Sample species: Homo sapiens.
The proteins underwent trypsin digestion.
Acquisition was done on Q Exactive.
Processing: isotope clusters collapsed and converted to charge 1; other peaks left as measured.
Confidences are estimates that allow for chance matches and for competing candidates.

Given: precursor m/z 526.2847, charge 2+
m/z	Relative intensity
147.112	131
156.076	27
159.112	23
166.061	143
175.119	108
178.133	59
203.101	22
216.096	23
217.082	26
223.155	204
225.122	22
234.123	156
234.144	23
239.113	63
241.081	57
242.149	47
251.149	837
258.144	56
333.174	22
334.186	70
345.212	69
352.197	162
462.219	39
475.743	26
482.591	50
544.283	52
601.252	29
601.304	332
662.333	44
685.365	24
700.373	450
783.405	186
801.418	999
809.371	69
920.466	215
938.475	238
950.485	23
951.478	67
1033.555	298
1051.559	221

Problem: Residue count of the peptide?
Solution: A total of 11 residues.

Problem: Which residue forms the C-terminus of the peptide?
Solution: R, arginine.

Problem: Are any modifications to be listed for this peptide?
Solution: No, there is none to report.

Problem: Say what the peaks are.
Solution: 175.119 = y1, 544.283 = y6, 601.304 = y7, 700.373 = y8, 801.418 = y9, 938.475 = y10, 251.149 = b2, 352.197 = b3, 783.405 = y9-H2O, 920.466 = y10-H2O, 334.186 = b3-H2O, 223.155 = a2, 1051.559 = p, 216.096 = internal GSA, 239.113 = internal HT, 258.144 = internal TVG

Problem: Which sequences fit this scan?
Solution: LHTVGGPGSAR
Certainty: very high, 99%

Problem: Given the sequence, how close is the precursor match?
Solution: The mass error is -2.1 ppm, as the calculated m/z is 526.2858.

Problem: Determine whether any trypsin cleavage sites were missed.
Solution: Missed cleavages: none.

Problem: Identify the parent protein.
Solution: Protein capicua homolog (CIC, Q96RK0), residues 1250 to 1260.

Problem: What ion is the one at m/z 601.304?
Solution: The ion y7 accounts for m/z 601.304: the last 7 residues (GGPGSAR), charge 1+.